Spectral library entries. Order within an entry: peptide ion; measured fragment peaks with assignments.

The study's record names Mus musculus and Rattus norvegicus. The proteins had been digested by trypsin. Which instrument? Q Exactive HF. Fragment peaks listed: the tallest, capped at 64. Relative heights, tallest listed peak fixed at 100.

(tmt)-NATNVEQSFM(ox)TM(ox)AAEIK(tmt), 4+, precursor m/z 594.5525
x=110.07 y=10
x=120.08 y=28 immonium F
x=136.07 y=12
x=147.11 y=8
x=167.05 y=21
x=167.08 y=6
x=175.12 y=6
x=197.13 y=7
x=201.12 y=6
x=214.09 y=7
x=230.17 y=77 whole tag
x=231.08 y=11 int. M(ox)T-H2O
x=239.09 y=32
x=249.09 y=9 int. M(ox)T
x=249.65 y=13
x=262.14 y=10
x=268.98 y=12
x=285.01 y=63
x=287.00 y=20
x=299.06 y=35
x=301.06 y=11
x=303.02 y=8
x=306.67 y=6
x=315.26 y=8
x=316.22 y=9 a1
x=343.25 y=20
x=344.21 y=43 b1
x=345.97 y=6
x=355.07 y=77
x=357.06 y=46
x=365.21 y=9
x=373.08 y=11
x=375.08 y=6
x=376.27 y=97 y1
x=387.25 y=15 a2
x=415.25 y=28 b2
x=418.99 y=8
x=419.99 y=13
x=433.29 y=16
x=456.34 y=9
x=472.27 y=7
x=473.33 y=23
x=488.30 y=7 a3
x=489.36 y=55 y2
x=498.29 y=17 b3-H2O
x=516.30 y=33 b3
x=557.38 y=6
x=585.38 y=19
x=600.39 y=6 y3-H2O
x=602.34 y=11 a4
x=612.33 y=9 b4-H2O
x=618.40 y=38 y3
x=629.33 y=6
x=630.34 y=100 b4
x=675.40 y=8
x=686.43 y=8
x=689.44 y=23 y4
x=701.41 y=9 a5
x=714.42 y=23
x=729.40 y=36 b5
x=760.47 y=19 y5
x=827.50 y=10
x=858.45 y=15 b6
x=1041.60 y=6
Estimated probability: 99%

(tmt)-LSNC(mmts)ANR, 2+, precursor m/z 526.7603
x=110.07 y=6
x=112.09 y=10 immonium R-NH3
x=113.07 y=2
x=115.09 y=3
x=116.07 y=2
x=122.01 y=4
x=136.07 y=3
x=158.09 y=10 y1-NH3
x=173.15 y=3
x=175.12 y=30 y1
x=176.16 y=3
x=186.15 y=6
x=188.16 y=10
x=195.08 y=3
x=202.08 y=5
x=212.10 y=3
x=230.17 y=100 whole tag
x=255.11 y=8
x=272.13 y=10 y2-NH3
x=273.21 y=5
x=300.16 y=9
x=301.24 y=3
x=315.26 y=16 a1
x=317.20 y=11
x=343.25 y=16 b1
x=345.19 y=18
x=365.18 y=11
x=376.27 y=19
x=430.28 y=20 b2
x=447.31 y=5
x=465.27 y=3
x=486.77 y=4
x=494.31 y=99
x=504.33 y=4
x=517.75 y=4 parent-H2O 2+
x=518.25 y=13 parent-NH3 2+
x=544.33 y=22 b3
x=600.39 y=3
x=693.32 y=19 b4
x=710.27 y=19 y6
x=764.36 y=4 b5
x=823.35 y=5
x=831.49 y=10
x=834.51 y=4
x=851.43 y=4
x=878.41 y=9 b6
x=881.37 y=4
x=894.39 y=7
x=895.39 y=17
x=895.48 y=5
x=897.40 y=16
x=897.49 y=4
x=898.40 y=17
Estimated probability: 99%